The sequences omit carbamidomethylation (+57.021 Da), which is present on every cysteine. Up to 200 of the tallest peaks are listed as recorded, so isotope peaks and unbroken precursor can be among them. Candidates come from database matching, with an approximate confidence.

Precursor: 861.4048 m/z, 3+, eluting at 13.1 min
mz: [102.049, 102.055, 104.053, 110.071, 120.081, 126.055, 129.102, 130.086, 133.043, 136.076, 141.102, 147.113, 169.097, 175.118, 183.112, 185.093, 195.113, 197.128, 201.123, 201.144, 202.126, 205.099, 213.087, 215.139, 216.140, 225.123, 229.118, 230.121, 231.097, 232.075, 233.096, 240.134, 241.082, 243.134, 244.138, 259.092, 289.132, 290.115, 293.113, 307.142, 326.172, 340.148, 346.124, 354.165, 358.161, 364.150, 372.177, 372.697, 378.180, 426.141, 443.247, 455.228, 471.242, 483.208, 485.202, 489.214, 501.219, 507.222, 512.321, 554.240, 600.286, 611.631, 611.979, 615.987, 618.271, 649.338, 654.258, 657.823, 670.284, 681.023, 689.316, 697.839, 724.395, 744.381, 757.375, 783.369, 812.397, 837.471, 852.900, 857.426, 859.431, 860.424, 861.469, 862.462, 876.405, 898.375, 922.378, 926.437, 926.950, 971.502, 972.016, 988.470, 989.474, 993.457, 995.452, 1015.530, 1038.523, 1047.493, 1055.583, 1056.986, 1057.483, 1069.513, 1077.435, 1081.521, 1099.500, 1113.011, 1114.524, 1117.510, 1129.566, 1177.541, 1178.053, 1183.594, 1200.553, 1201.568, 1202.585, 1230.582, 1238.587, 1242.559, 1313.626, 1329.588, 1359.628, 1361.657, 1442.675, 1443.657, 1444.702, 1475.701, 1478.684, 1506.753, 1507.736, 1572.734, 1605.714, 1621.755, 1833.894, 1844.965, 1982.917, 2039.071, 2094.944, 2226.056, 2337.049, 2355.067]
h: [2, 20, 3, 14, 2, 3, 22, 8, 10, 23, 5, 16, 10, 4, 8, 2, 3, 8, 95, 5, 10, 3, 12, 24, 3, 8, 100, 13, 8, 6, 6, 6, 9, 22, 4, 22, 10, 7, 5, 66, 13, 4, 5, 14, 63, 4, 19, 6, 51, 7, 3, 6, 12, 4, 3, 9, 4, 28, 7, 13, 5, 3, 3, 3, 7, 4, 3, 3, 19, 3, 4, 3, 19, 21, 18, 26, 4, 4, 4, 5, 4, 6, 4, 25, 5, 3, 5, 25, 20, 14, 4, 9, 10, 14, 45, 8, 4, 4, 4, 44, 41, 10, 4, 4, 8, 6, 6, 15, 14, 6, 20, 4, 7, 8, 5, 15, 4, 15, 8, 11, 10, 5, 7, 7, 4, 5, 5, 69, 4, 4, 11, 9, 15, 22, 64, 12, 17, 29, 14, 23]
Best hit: VEELEMTEDIRLEPDLYEACK
ID confidence: 99%
Other contenders: none found
Monoisotopic mass: 2581.1928 Da
Share of listed intensity explained: 59%
Bond coverage: 13 of 20
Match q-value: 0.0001
Measured neutral mass: 2581.193 Da
Residues the ladder does not order: V1-E2, T7-D9, I10-E13, P14-D15
Explained peaks:
102.055,imm E
104.053,imm M
129.102,y1-H2O
130.086,y1-NH3
133.043,imm C(cam)
136.076,imm Y
147.113,y1
185.093,internal-PD-CO
201.123,a2
202.126,a2 13C
205.099,internal-MT-CO
213.087,internal-PD
215.139,internal-EL-CO
216.140,internal-EL-CO 13C
225.123,internal-EL-H2O
229.118,b2
230.121,b2 13C
231.097,internal-TE
232.075,internal-AC
233.096,internal-MT
241.082,internal-EE-H2O
243.134,internal-EL
244.138,internal-EL 13C
259.092,internal-EE
289.132,y2-H2O
290.115,y2-NH3
293.113,internal-YE
307.142,y2
326.172,internal-PDL
340.148,b3-H2O
346.124,internal-TED
354.165,internal-EEL-H2O
358.161,b3
364.150,internal-YEA
372.177,internal-EEL
378.180,y3
443.247,a4
471.242,b4
489.214,y4-H2O
501.219,internal-EELE
507.222,y4
512.321,internal-IRLE
554.240,y9-NH3++
600.286,b5
618.271,internal-PDLYE
670.284,y5
689.316,internal-PDLYEA
783.369,y6
926.437,y15++
995.452,y8
1113.011,y18++
1177.541,y19++
1506.753,y12
1982.917,y16
2094.944,y17-NH3
2337.049,y19-NH3

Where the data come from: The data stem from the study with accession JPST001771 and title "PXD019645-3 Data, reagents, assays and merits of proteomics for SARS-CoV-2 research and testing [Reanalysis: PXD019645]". Conditions of this sample: material: cells. Protease for the digest: trypsin. MS instrument: Orbitrap Fusion Lumos.